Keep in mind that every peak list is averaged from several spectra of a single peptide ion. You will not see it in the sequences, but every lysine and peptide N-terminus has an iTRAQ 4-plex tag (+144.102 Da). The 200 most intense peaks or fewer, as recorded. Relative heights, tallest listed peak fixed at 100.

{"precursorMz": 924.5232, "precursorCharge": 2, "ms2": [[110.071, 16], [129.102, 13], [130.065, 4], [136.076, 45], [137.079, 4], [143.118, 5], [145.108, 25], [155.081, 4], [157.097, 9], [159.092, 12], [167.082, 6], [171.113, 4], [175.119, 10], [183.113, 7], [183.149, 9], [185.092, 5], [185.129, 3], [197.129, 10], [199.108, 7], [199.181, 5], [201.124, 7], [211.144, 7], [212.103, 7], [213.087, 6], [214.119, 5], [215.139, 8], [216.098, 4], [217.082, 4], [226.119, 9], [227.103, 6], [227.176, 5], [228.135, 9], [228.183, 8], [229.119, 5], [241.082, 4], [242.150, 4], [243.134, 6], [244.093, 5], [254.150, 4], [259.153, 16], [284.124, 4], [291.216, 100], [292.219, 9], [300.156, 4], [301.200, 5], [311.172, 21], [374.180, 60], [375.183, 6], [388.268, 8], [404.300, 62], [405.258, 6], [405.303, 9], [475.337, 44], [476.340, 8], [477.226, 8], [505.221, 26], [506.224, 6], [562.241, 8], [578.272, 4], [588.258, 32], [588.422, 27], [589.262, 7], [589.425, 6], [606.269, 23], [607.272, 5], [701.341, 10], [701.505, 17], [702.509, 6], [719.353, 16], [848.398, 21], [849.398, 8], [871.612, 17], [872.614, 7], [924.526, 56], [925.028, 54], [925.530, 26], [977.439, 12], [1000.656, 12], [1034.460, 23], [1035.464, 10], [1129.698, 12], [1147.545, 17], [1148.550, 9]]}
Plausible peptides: {"NDMTLEEGLLLALK": "99%"}
Mods: only the fixed ones
Explained intensity: 75%
Order not shown by the fragments: none
Peak labels: int. GL-CO = 143.118; whole tag = 145.108; int. GL = 171.113; int. LA = 185.129; int. TL-H2O = 197.129; int. LL-CO = 199.181; int. TL = 215.139; int. LL = 227.176; int. LE = 243.134; b1 = 259.153; y1 = 291.216; y1 13C = 292.219; int. EGL = 300.156; b2 = 374.180; b2 13C = 375.183; y2 = 404.300; y2 13C = 405.303; y3 = 475.337; y3 13C = 476.340; a3 = 477.226; b3 = 505.221; b3 13C = 506.224; a4 = 578.272; b4-H2O = 588.258; y4 = 588.422; b4-H2O 13C = 589.262; y4 13C = 589.425; b4 = 606.269; b4 13C = 607.272; b5-H2O = 701.341; y5 = 701.505; y5 13C = 702.509; b5 = 719.353; b6 = 848.398; b6 13C = 849.398; y7 = 871.612; y7 13C = 872.614; p 2+ = 924.526; p 2+ 13C = 925.028; p 2+ 13C2 = 925.530; b7 = 977.439; y8 = 1000.656; b8 = 1034.460; b8 13C = 1035.464; y9 = 1129.698; b9 = 1147.545; b9 13C = 1148.550

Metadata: The sample originates from Plasmodium falciparum. Fragmentation = HCD.